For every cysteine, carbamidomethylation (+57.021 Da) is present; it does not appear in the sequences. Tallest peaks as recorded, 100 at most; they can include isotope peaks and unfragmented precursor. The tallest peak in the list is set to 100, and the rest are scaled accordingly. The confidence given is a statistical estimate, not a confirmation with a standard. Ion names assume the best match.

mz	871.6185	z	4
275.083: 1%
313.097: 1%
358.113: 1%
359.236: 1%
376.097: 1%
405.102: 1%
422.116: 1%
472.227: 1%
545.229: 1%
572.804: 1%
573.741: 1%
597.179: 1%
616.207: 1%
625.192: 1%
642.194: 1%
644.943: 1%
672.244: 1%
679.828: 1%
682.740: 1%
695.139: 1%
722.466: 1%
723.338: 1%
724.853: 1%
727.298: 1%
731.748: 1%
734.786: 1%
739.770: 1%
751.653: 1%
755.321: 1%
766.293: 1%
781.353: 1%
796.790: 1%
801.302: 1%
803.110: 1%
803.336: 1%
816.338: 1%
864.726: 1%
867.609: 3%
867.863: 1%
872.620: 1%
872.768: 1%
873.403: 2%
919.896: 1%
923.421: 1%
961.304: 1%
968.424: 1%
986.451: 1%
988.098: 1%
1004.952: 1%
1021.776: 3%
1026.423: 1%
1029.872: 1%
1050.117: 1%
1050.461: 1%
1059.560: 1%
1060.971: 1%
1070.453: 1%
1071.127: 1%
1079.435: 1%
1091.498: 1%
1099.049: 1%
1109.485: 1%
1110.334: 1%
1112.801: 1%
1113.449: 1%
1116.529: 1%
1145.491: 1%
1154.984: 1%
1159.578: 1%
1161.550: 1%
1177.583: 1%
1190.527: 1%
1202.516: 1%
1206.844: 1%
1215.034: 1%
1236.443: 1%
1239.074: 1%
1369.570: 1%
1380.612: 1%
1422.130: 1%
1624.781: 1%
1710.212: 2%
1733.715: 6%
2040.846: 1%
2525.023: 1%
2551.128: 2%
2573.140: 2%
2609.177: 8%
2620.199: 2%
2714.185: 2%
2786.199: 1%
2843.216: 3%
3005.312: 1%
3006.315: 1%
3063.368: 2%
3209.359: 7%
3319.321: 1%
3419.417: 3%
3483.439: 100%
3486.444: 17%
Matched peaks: y11 2+ 679.828 | y12 2+ +S 723.338 | y18 2+ 1060.971 | y25 3005.312 | y27 +M(ox)G 3209.359 | y27 3+ 1070.453 | b2 +CN 275.083 | b3 +M(ox) 422.116 | b5 +GY 642.194 | b12 2+ 739.770 | b21 2525.023 | b13-H2O 2+ 766.293 | b28-H2O 3319.321 | precursor 3483.439 | y25 isotope 3006.315
Rank 1: CNM(ox)GYEYSERGDAVCTESGWRPLPSCEEK [60%]

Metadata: Species: Homo sapiens. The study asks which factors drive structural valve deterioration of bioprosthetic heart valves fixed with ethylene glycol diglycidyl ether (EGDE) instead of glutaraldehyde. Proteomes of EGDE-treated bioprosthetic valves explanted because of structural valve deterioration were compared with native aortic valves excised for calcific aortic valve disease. Proteins were proteolysed with trypsin. MS/MS acquired on maXis.